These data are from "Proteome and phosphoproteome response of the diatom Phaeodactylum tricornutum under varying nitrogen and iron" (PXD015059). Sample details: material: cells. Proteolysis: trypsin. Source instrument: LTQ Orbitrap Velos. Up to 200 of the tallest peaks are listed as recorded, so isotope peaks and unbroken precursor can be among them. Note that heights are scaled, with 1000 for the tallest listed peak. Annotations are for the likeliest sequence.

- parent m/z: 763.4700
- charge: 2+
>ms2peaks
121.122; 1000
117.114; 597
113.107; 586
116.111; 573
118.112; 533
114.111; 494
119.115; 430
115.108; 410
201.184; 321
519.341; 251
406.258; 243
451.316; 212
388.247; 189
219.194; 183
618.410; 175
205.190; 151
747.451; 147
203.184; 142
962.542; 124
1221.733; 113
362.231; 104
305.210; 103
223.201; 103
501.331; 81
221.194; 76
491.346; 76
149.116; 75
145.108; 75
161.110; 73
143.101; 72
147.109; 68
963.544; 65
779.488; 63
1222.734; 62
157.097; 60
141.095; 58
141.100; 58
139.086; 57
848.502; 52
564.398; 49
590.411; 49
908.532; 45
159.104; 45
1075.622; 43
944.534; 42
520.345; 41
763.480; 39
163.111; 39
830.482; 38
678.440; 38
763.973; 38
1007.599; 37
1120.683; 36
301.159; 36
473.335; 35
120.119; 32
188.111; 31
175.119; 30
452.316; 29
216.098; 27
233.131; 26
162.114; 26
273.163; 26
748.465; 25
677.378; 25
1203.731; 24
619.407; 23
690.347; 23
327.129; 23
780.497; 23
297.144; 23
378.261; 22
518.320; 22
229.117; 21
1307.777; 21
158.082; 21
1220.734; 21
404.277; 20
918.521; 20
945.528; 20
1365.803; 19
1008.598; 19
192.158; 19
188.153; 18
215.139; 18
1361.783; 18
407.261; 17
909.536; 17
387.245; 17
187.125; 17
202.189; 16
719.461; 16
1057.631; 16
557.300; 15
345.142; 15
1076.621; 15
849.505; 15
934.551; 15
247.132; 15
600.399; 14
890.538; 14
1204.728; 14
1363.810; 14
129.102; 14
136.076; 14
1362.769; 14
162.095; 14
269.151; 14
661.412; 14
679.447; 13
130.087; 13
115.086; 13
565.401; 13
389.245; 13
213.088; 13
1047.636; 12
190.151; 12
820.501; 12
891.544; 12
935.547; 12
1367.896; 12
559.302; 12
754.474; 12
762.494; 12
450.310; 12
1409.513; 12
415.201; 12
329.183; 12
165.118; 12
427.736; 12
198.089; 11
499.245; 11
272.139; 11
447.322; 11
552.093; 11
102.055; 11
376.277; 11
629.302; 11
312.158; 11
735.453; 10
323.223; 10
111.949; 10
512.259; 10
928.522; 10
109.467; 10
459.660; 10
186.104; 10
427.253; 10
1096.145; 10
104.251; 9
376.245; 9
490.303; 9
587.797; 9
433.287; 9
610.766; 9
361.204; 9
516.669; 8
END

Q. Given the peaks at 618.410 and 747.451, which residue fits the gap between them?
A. The match is glutamate (E): gap 129.041, residue mass 129.043.

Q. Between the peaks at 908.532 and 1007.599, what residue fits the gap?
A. Peak-to-peak difference 99.067; matches valine (V), residue mass 99.068.

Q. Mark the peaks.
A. y(1) 451.316; y(2) 564.398; y(3) 678.440; y(4) 779.488; y(5) 908.532; y(6) 1007.599; y(7) 1120.683; b(1) 406.258; b(2) 519.341; b(3) 618.410; b(4) 747.451; b(5) 848.502; b(6) 962.542; b(7) 1075.622; y(3)-NH3 661.412; b(2)-H2O 501.331; b(3)-H2O 600.399; b(5)-H2O 830.482; b(6)-H2O 944.534; a(1) 378.261; a(2) 491.346; a(3) 590.411; a(4) 719.461; a(5) 820.501; a(6) 934.551; a(7) 1047.636; internal TNI 329.183; imm(E) 102.055; intact tag 305.210; tag reporter 113.107; tag reporter 114.111; tag reporter 115.108; tag reporter 116.111; tag reporter 117.114; tag reporter 118.112; tag reporter 119.115; tag reporter 120.119; tag reporter 121.122; b(1) M+1 407.261; y(1) M+1 452.316; b(2) M+1 520.345; y(2) M+1 565.401; y(3) M+1 679.447; y(4) M+1 780.497; b(5) M+1 849.505; y(5) M+1 909.536; a(6) M+1 935.547; b(6) M+1 963.544; y(6) M+1 1008.598; b(7) M+1 1076.621

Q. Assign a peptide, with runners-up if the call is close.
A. [iTRAQ8plex]-TLVETNIK[iTRAQ8plex]
Confidence in the match: near certain, 99%
Runners-up: none close